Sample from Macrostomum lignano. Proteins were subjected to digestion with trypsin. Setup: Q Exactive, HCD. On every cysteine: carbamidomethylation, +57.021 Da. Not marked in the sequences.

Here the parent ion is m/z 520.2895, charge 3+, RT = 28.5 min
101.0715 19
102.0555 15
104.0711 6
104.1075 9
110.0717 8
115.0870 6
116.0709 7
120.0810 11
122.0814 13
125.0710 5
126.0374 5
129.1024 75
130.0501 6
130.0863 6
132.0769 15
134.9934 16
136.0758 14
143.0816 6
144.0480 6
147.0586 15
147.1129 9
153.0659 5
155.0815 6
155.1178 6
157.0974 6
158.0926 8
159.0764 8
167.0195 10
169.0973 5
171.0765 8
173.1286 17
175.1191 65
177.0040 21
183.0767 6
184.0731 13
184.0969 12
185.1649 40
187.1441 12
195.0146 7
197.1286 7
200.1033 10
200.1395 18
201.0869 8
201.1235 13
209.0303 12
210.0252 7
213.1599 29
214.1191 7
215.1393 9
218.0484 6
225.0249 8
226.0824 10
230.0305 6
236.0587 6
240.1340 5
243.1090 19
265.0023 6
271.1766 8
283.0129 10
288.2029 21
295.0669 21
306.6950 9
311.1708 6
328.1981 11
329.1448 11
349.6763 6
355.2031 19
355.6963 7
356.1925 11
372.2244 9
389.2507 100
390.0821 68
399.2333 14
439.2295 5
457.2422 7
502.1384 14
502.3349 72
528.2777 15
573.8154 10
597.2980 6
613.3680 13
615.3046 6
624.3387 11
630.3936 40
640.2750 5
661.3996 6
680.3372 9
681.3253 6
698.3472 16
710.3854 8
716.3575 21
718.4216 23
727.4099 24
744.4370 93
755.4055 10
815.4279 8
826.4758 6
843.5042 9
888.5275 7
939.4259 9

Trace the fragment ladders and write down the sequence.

The precursor ion at m/z 520.2895 carries charge 3+, so its neutral mass is 1557.847 Da.

The y-ion series, read from the C-terminus, with a start of 19.018 (water plus a proton):
y1 175.1191: +156.1013 = R
y2 288.2029: +113.0838 = L/I
y3 389.2507: +101.0478 = T
y4 502.3349: +113.0842 = L/I
y5 630.3936: +128.0587 = Q
y6 744.4370: +114.0434 = N
y7 843.5042: +99.0672 = V
Delta (MH+ - last y): 715.35 = a stretch of undetermined residues

We read the b series from the N-terminus, starting from a proton (1.007):
b2 200.1395: +199.1322 = maybe A + K; order not shown
b3 328.1981: +128.0586 = Q
b4 399.2333: +71.0352 = A
b5 528.2777: +129.0444 = E
b6 615.3046: +87.0269 = S
b7 716.3575: +101.0529 = T
b8 815.4279: +99.0704 = V

So far the sequence reads {199.1322}QAESTVNQLTLR, with masses in place of the unread parts. Each L may be isoleucine.

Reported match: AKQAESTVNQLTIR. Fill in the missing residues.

199.1322 Da is AK, whose residues add up to 199.132.
Its calculated mass is 1557.847 Da, and the precursor gives 1557.847.

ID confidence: 99%
Ions assigned:
| m/z | ion |
|---|---|
| 175.12 | y1 |
| 288.20 | y2 |
| 389.25 | y3 |
| 502.33 | y4 |
| 630.39 | y5 |
| 744.44 | y6 |
| 843.50 | y7 |
| 200.14 | b2 |
| 328.20 | b3 |
| 399.23 | b4 |
| 528.28 | b5 |
| 615.30 | b6 |
| 716.36 | b7 |
| 815.43 | b8 |
| 158.09 | y1-NH3 |
| 271.18 | y2-NH3 |
| 372.22 | y3-NH3 |
| 613.37 | y5-NH3 |
| 306.70 | y5-H2O 2+ |
| 727.41 | y6-NH3 |
| 826.48 | y7-NH3 |
| 311.17 | b3-NH3 |
| 597.30 | b6-H2O |
| 698.35 | b7-H2O |
| 349.68 | b7-H2O 2+ |
| 173.13 | TV-CO internal |
| 183.08 | AE-H2O internal |
| 187.14 | LT-CO internal |
| 197.13 | LT-H2O internal |
| 200.10 | QA internal |
| 201.09 | AE internal |
| 201.12 | TV internal |
| 214.12 | VN internal |
| 215.14 | LT internal |
| 243.11 | NQ internal |
| 329.14 | QAE internal |
| 356.19 | NQL internal |
| 457.24 | KQAE internal |
| 101.07 | imm(Q) |
| 102.06 | imm(E) |